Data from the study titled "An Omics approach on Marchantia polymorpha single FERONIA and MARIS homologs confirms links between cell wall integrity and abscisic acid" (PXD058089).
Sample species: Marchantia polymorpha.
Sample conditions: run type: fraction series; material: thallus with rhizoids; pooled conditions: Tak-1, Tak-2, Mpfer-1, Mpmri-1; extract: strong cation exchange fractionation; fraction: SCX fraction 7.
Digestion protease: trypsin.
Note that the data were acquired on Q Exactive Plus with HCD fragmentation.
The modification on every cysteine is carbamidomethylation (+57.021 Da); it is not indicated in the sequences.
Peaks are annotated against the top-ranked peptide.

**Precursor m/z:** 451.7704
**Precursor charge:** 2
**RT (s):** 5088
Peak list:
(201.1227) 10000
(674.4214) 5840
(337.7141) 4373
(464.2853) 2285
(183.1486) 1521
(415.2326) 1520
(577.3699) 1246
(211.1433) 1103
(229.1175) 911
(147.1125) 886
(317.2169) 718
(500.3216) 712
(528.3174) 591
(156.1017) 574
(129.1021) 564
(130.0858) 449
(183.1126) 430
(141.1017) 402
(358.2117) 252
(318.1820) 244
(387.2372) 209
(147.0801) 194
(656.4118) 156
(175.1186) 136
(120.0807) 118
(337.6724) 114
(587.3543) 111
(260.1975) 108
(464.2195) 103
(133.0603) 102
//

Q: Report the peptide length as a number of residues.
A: 8 residues long.

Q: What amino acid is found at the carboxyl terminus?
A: The residue is lysine (K).

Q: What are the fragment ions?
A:
147.1125  y1
260.1975  y2
317.2169  y3
464.2853  y4
577.3699  y5
674.4214  y6
337.7141  y6²⁺
229.1175  b2
129.1021  y1-H2O
130.0858  y1-NH3
201.1227  a2
183.1486  internal IP-CO
211.1433  internal IP
318.1820  internal LFG
358.2117  internal PLF
415.2326  internal PLFG
528.3174  internal PLFGI
120.0807  F immonium

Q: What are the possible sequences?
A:
1) DIPLFGIK [99%]

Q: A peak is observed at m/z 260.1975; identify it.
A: The peak at m/z 260.1975 is the ion y2, which here means the last 2 residues (IK), charge 1+.

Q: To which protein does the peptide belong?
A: Uncharacterized protein (AXG93_1862s1280, A0A176W7W6), residues 80 to 87.

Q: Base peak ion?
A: The ion a2 accounts for m/z 201.1227: the first 2 residues (DI), charge 1+, minus CO.

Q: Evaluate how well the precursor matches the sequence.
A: By calculation the m/z is 451.7709, which means an error of -1.2 ppm.